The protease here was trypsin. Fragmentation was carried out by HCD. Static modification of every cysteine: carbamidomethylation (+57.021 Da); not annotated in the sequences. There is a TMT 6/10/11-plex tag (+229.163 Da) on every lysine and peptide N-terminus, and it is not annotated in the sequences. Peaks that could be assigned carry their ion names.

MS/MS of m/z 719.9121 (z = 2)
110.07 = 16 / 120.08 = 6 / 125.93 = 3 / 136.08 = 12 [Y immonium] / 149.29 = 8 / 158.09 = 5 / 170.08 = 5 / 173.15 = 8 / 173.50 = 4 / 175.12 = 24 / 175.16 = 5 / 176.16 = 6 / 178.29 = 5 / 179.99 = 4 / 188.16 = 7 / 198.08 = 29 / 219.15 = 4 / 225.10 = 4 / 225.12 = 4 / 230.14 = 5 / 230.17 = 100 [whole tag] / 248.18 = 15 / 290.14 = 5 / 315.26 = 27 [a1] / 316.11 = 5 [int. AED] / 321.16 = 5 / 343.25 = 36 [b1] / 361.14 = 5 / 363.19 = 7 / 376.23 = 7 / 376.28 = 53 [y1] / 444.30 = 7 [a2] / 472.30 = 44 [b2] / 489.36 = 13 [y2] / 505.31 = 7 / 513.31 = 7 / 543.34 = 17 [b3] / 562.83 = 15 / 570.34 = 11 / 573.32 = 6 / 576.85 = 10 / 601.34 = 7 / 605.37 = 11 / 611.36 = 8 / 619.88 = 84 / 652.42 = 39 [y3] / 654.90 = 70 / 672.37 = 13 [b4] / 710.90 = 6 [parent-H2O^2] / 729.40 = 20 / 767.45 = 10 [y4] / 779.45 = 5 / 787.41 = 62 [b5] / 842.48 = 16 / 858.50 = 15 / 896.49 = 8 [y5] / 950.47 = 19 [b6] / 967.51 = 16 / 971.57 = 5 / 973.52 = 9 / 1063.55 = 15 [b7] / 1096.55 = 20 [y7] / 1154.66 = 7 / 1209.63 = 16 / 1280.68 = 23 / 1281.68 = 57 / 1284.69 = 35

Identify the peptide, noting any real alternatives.
LEAEDYLK, 99%